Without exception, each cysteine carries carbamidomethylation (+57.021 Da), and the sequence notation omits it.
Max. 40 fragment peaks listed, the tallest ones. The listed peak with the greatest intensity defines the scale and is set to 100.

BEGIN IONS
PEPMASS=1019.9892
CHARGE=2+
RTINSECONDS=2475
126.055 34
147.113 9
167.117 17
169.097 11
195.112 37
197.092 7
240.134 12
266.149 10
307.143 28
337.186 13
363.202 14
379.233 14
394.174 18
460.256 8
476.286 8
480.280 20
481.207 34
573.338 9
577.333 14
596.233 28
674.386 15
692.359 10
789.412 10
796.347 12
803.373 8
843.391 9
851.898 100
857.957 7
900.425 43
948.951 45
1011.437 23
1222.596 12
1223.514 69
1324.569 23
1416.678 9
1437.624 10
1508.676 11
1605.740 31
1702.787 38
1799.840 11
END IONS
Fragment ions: 147.11 = y1 +K, 307.14 = y2 +C, 394.17 = y3 +S, 481.21 = y4 +S, 596.23 = y5 +D, 796.35 = y7 +TV, 1011.44 = y9 +SQ, 1223.51 = y11 +PD, 1324.57 = y12 +T, 1508.68 = y14 +AL, 1605.74 = y15 +P, 803.37 = y15++, 1702.79 = y16 +P, 851.90 = y16++, 1799.84 = y17 +P, 900.43 = y17++, 948.95 = y18++ +P, 240.13 = b3 +AAP, 337.19 = b4 +P, 843.39 = y16-NH3++, 167.12 = int PP-CO, 169.10 = int AP, 195.11 = int PP, 266.15 = int APP, 363.20 = int APPP, 379.23 = int PPAL, 460.26 = int PPPPA, 476.29 = int PPPAL, 480.28 = int PPALT, 573.34 = int PPPPAL, 577.33 = int PPPALT
ID: AAPPPPALTPDSQTVDSSCK, 99%
Mass error: -1.9 ppm | Bonds covered: 14 of 19 | Taxon: Homo sapiens

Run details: The sample was obtained from Homo sapiens. The digest was prepared with trypsin. Fragment ions were generated by HCD.